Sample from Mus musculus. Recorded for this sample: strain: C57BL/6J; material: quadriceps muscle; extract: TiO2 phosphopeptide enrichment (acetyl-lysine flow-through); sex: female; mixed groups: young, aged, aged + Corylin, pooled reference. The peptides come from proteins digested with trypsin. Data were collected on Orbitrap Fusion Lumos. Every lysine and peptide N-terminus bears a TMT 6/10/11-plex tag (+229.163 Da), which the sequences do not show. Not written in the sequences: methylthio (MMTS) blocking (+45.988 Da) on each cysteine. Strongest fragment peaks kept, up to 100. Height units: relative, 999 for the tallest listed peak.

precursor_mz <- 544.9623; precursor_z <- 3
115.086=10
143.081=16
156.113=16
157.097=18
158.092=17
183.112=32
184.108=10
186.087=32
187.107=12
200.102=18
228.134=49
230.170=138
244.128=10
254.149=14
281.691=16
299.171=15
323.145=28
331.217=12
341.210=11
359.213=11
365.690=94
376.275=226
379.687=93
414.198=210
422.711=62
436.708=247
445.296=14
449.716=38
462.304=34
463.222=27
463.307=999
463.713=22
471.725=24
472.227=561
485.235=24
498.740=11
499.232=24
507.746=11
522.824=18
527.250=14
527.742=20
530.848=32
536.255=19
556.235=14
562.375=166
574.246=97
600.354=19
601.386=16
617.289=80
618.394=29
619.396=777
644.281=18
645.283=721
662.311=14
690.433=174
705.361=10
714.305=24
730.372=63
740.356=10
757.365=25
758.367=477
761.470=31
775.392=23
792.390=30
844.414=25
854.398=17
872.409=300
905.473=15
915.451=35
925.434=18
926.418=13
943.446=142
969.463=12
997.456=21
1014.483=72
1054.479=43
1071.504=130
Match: TY[+79.9663]ALNAAGVSK [99%]
PTMs: phosphorylation on Y2
Formula: C64[13C]8H120N15[15N]2O23P
Calculated monoisotopic mass: 1631.8690 Da
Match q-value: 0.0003
From protein: Titin (Ttn, A2ASS6)
Taxon: Mus musculus
Stretches of unproven order: none
Peaks accounted for:
mz,ion
376.275,y1
463.307,y2
562.375,y3
281.691,y3 2+
619.396,y4
690.433,y5
761.470,y6
331.217,b1
574.246,b2
645.283,b3
758.367,b4
872.409,b5
943.446,b6
1014.483,b7
1071.504,b8
445.296,y2-H2O
601.386,y4-H2O
556.235,b2-H2O
740.356,b4-H2O
854.398,b5-H2O
925.434,b6-H2O
926.418,b6-NH3
997.456,b7-NH3
1054.479,b8-NH3
617.289,a3
730.372,a4
844.414,a5
915.451,a6
115.086,internal-AA-CO
143.081,internal-AA
157.097,internal-GV
158.092,internal-NA-CO
186.087,internal-NA
187.107,internal-VS
200.102,internal-AAG
228.134,internal-LN
244.128,internal-GVS
299.171,internal-ALN
230.170,tag ion